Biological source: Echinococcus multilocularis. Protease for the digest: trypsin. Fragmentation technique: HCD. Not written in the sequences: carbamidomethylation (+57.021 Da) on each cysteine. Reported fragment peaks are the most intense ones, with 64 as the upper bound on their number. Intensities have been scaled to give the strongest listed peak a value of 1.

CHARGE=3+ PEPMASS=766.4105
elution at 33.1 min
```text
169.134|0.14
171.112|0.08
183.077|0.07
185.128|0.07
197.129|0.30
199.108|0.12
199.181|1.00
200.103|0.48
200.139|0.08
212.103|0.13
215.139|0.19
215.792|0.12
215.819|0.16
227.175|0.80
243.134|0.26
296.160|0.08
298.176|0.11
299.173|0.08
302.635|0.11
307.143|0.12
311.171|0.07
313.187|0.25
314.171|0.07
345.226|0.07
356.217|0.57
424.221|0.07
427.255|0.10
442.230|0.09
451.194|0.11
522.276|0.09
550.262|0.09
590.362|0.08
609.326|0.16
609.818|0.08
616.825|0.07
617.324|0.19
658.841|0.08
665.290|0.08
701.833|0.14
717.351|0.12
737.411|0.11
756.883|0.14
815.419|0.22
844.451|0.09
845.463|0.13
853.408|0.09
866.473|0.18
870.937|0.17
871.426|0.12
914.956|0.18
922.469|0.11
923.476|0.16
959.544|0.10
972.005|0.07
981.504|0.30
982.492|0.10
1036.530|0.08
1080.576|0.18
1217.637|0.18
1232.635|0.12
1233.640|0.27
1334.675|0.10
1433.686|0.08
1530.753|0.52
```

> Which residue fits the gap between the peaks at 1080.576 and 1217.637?
The match is histidine (H): gap 137.061, residue mass 137.059.

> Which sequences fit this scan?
{"LLEIAQVPSEHVDEFTSVRK": "99%"}

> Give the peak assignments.
169.134 int VP-CO, 185.128 int IA, 197.129 int VP, 199.181 a(2), 200.103 int AQ, 215.139 int LE-CO, 227.175 b(2), 243.134 int LE, 296.160 int EIA-H2O, 299.173 int AQV, 313.187 int IAQ, 314.171 int EIA, 356.217 b(3), 427.255 int LEIA, 442.230 int EIAQ, 451.194 int PSEH, 550.262 int PSEHV, 590.362 y(5), 609.326 b(11)(2+), 665.290 int PSEHVD, 717.351 y(12)(2+), 756.883 y(13)-H2O(2+), 815.419 y(14)(2+), 866.473 y(7), 870.937 y(15)-NH3(2+), 914.956 y(16)(2+), 981.504 y(8), 1080.576 b(10), 1217.637 b(11), 1433.686 y(12), 1530.753 y(13)

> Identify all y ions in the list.
y5, y7, y8, y12, y13, y14 and y16.

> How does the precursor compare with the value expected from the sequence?
Referenced to the computed m/z of 766.4094, the error is +1.5 ppm.

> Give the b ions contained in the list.
b2, b3, b10 and b11.

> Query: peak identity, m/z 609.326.
It is b(11)(2+) at m/z 609.326: the first 11 residues (LLEIAQVPSEH), charge 2+.